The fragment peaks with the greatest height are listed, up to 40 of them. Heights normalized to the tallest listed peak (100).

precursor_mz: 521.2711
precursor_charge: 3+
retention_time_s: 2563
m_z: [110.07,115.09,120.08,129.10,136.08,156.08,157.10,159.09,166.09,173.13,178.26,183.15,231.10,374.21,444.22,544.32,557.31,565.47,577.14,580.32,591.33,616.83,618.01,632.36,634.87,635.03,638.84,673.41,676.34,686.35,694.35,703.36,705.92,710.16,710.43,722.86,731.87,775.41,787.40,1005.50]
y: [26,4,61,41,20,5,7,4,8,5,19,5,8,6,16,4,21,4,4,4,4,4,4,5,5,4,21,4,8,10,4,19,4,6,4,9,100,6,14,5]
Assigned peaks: y2 +PD (231.10), y4 +GR (444.22), y5 +L (557.31), y6 +E (686.35), y7 +T (787.40), y11(2+) (638.84), y12(2+) +E (703.36), y13(2+) +G (731.87), b2 +VG (157.10), b6 (676.34), b7 +V (775.41), b9 +TE (1005.50), y12-H2O(2+) (694.35), y13-H2O(2+) (722.86), a2 (129.10), Y immonium (136.08)
Proposed peptide: VGEYRAVTELGRPD
Reliability: 99%
Alternatives: none
Calculated monoisotopic mass: 1560.7896 Da; Error: +1.2 ppm; Share of listed intensity explained: 60%; Bonds covered: 9 of 13; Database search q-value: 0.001

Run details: Taxonomy: Homo sapiens. Conditions of this sample: material: brain tumor tissue; clinical group: medulloblastoma; extract: HLA class II immunoprecipitation (Tü39 and L243). These are peptides measured without any protease digest. These are HCD spectra acquired on Orbitrap Fusion Lumos.